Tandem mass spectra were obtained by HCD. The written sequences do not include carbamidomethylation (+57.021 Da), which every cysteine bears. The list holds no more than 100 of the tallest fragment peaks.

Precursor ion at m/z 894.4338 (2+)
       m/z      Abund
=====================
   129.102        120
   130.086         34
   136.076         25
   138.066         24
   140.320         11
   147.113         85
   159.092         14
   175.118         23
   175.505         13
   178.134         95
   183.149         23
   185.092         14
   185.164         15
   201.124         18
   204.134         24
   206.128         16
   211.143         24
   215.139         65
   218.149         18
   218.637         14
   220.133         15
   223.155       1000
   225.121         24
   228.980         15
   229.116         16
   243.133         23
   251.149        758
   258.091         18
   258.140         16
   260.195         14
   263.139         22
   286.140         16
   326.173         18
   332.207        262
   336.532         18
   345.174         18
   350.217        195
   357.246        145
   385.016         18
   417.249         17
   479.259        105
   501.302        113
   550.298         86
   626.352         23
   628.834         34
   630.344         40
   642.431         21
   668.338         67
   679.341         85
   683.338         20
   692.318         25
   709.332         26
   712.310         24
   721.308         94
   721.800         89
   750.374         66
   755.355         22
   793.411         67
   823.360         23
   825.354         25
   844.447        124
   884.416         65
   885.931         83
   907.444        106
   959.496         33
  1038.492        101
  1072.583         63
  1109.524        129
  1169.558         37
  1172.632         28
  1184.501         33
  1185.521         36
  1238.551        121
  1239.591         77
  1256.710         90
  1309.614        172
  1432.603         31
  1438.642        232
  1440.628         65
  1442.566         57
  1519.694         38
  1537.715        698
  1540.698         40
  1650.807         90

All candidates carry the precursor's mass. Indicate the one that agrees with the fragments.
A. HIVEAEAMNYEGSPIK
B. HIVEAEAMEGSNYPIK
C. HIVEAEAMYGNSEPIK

HIVEAEAMNYEGSPIK, listed as A. Matched fragment ions of the b and y series: 20 for A, 17 for B and 17 for C.

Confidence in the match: secure
Interpreted peaks: {"147.113": "y1+", "260.195": "y2+", "357.246": "y3+", "501.302": "y5+", "630.344": "y6+", "793.411": "y7+", "907.444": "y8+", "1038.492": "y9+", "1109.524": "y10+", "1238.551": "y11+", "1309.614": "y12+", "1438.642": "y13+", "1537.715": "y14+", "1650.807": "y15+", "251.149": "b2+", "350.217": "b3+", "479.259": "b4+", "550.298": "b5+", "679.341": "b6+", "750.374": "b7+", "129.102": "y1-H2O+", "130.086": "y1-NH3+", "1519.694": "y14-H2O+", "332.207": "b3-H2O+", "223.155": "a2+", "885.931": "prec-NH3++", "183.149": "PI-CO internal", "185.092": "SP internal", "201.124": "VE-CO internal", "211.143": "PI internal", "229.116": "VE internal", "136.076": "imm. Y"}